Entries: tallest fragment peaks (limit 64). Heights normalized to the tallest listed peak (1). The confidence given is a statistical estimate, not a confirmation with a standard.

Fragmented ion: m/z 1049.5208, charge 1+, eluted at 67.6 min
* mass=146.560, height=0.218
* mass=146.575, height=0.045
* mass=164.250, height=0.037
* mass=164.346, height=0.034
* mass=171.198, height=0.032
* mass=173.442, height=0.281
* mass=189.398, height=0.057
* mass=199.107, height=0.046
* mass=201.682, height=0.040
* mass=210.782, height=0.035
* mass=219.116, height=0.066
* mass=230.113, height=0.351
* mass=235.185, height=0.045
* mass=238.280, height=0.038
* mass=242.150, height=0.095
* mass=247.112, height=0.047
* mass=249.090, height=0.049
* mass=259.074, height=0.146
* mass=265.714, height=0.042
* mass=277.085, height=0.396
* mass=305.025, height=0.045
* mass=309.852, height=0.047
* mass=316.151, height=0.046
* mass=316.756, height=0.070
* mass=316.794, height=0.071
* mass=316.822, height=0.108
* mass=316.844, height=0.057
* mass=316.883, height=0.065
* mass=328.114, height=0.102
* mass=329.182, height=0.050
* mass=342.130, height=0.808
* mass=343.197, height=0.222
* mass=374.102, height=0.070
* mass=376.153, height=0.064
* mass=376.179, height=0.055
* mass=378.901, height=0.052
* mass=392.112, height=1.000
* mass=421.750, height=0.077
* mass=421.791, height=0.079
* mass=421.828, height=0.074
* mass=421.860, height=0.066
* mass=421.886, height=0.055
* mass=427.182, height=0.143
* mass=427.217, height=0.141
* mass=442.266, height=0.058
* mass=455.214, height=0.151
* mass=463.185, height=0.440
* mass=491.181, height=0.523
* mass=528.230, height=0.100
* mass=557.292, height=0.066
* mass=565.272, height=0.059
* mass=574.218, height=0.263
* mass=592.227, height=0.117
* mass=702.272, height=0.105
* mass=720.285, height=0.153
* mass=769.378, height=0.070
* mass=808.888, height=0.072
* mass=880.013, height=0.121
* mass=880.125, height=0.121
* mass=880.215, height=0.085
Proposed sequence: M[+15.9949]EDVTQIVV
Match confidence: 99%
Molecular formula: C44H76N10O17S
Calculated monoisotopic mass: 1048.5111 Da
Precursor error: +2.3 ppm
Share of listed intensity explained: 46%
Backbone bonds with an ion: 5 of 8
Order taken from the database: M1-E2, I7-V9
Assigned peaks: a2+ = 249.090, b2+ = 277.085, internal DVT = 316.151, b3-CH4SO+ = 328.114, internal VTQ = 329.182, internal TQI = 343.197, b3+ = 392.112, b4-CH4SO+ = 427.182, internal VTQI = 442.266, a4+ = 463.185, b4+ = 491.181, b5-CH4SO+ = 528.230, b5-H2O+ = 574.218, b5+ = 592.227, b6-H2O+ = 702.272, b6+ = 720.285

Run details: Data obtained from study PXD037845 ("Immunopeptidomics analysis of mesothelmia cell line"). The biological material was derived from Homo sapiens. Keep in mind that nobody digested this sample with a protease before measuring it. Acquisition instrument: Orbitrap Fusion.